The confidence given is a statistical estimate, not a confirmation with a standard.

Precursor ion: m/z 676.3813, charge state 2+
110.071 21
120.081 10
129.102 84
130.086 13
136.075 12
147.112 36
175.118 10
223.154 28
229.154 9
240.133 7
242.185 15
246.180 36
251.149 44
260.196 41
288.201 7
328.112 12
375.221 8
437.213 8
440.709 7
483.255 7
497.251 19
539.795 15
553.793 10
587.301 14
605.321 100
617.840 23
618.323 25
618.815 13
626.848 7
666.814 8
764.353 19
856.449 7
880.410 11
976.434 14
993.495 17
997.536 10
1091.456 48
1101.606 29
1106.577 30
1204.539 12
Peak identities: 246.180 y2 +KV, 1101.606 y10, 251.149 b2 +HL, 437.213 b4 +AD, 880.410 b8, 440.709 b8 2+, 993.495 b9 +I, 497.251 b9 2+, 1106.577 b10 +L, 553.793 b10 2+, 617.840 b11 2+ +K, 229.154 y2-NH3, 223.154 a2, 110.071 imm H
Suggested sequence: HLADKEADILKV
Confidence: 0.99
Modified residues: none | Formula: C60H102N16O19 | Calculated monoisotopic mass: 1350.7507 Da | Matched intensity: 34% | Backbone bonds with an ion: 6 of 11 | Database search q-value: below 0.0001 | Measured neutral mass: 1350.748 Da | Order taken from the database: H1-L2, A3-D4, K5-D8

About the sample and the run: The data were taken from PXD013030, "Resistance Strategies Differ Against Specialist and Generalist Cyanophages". Sample details: organism: Synechococcus; treatment: cyanophage infection. Proteins were cut into peptides with trypsin. Instrument and fragmentation method: Q Exactive, HCD.